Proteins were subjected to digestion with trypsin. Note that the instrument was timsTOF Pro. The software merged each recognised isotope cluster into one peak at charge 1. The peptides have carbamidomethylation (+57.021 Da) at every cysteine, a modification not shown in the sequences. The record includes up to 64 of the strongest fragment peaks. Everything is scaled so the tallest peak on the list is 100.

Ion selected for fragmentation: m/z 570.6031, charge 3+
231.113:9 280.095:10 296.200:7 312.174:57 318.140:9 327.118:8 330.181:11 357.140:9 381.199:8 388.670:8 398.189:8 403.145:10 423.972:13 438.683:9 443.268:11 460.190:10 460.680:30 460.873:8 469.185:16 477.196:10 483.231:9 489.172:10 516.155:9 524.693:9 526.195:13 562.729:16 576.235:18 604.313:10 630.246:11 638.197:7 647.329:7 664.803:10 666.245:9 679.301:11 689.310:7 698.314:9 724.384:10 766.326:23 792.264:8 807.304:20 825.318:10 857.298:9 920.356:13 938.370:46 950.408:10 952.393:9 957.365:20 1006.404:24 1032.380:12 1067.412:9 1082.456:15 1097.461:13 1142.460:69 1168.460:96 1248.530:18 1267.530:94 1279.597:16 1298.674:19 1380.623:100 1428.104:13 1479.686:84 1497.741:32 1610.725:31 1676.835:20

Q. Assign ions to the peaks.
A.
312.174: y2 +HR
679.301: y5 +HDN(+0.98)
766.326: y6 +S
952.393: y8 +GE
1067.412: y9 +D
1168.460: y10 +T
1267.530: y11 +V
1380.623: y12 +I
460.873: y12^3+
1479.686: y13 +V
1610.725: y14 +M
231.113: b2 +VM
330.181: b3 +V
443.268: b4 +I
403.145: internal TDGE

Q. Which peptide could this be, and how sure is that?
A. VMVIVTDGESHDN(+0.98)HR, firm